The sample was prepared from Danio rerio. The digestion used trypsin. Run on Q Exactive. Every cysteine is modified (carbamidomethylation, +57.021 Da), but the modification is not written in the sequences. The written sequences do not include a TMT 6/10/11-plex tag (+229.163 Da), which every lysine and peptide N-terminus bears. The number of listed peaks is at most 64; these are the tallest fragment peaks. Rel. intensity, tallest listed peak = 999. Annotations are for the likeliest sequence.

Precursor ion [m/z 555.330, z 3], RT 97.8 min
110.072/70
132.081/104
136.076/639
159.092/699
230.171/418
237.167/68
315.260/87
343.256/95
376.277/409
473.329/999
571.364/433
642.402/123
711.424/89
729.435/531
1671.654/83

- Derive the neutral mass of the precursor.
  M = (m/z − 1.00728) × 3 = 1662.968 Da.

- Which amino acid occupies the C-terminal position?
  K, lysine.

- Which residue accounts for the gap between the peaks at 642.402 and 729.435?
  The step is 87.033; serine (S) has residue mass 87.032 and matches it.

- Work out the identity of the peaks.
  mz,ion
136.076,Imm-Y
159.092,Imm-W
230.171,whole tag
237.167,y2++
315.260,a1+
343.256,b1+
376.277,y1+
473.329,y2+
571.364,b3+
642.402,b4+
711.424,b5-H2O+
729.435,b5+

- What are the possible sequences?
  ILDASWYLPK
Match probability: 0.99

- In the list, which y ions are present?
  y1 and y2.

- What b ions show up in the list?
  b1, b3, b4 and b5.